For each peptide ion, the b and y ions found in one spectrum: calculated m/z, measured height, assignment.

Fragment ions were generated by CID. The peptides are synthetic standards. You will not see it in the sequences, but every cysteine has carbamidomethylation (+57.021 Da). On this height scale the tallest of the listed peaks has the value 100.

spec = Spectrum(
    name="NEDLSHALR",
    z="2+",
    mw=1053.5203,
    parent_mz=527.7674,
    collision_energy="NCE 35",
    peakList=[
    (175.119, 10, "y1"),
    (244.093, 36, "b2"),
    (248.653, 2, "y4++"),
    (288.203, 12, "y2"),
    (292.169, 4, "y5++"),
    (348.651, 9, "b6++"),
    (348.711, 9, "y6++"),
    (359.120, 72, "b3"),
    (359.240, 72, "y3"),
    (384.170, 1, "b7++"),
    (406.225, 54, "y7++"),
    (440.712, 1, "b8++"),
    (470.746, 26, "y8++"),
    (472.204, 16, "b4"),
    (496.299, 48, "y4"),
    (559.236, 8, "b5"),
    (583.331, 96, "y5"),
    (696.295, 57, "b6"),
    (696.415, 57, "y6"),
    (767.332, 12, "b7"),
    (811.442, 100, "y7"),
    (880.416, 15, "b8"),
    (940.485, 2, "y8")
]
)

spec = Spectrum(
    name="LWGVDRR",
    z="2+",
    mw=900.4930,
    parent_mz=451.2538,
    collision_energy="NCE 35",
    peakList=[
    (175.119, 30, "y1"),
    (273.161, 4, "y4++"),
    (300.171, 34, "b2"),
    (301.672, 11, "y5++"),
    (331.220, 100, "y2"),
    (357.192, 9, "b3"),
    (364.198, 1, "b6++"),
    (394.712, 21, "y6++"),
    (446.247, 1, "y3"),
    (456.261, 3, "b4"),
    (545.315, 1, "y4"),
    (571.287, 61, "b5"),
    (602.337, 13, "y5"),
    (727.389, 8, "b6"),
    (788.416, 1, "y6")
]
)

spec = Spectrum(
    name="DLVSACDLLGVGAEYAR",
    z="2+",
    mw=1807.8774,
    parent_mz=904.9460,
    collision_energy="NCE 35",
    peakList=[
    (328.187, 1, "b3"),
    (409.219, 5, "y3"),
    (415.219, 1, "b4"),
    (468.251, 1, "y9++"),
    (486.256, 1, "b5"),
    (538.262, 8, "y4"),
    (582.306, 1, "y11++"),
    (609.299, 12, "y5"),
    (646.286, 2, "b6"),
    (662.322, 1, "y12++"),
    (666.321, 100, "y6"),
    (697.840, 1, "y13++"),
    (741.356, 6, "y14++"),
    (761.313, 2, "b7"),
    (765.389, 16, "y7"),
    (790.891, 8, "y15++"),
    (822.410, 63, "y8"),
    (847.433, 1, "y16++"),
    (874.398, 7, "b8"),
    (935.495, 14, "y9"),
    (987.482, 27, "b9"),
    (1044.503, 13, "b10"),
    (1048.579, 3, "y10"),
    (1143.571, 52, "b11"),
    (1163.605, 4, "y11"),
    (1200.593, 6, "b12"),
    (1271.630, 5, "b13"),
    (1323.636, 8, "y12"),
    (1394.673, 3, "y13"),
    (1400.673, 5, "b14"),
    (1481.705, 6, "y14"),
    (1563.736, 3, "b15"),
    (1580.774, 1, "y15"),
    (1634.773, 3, "b16")
]
)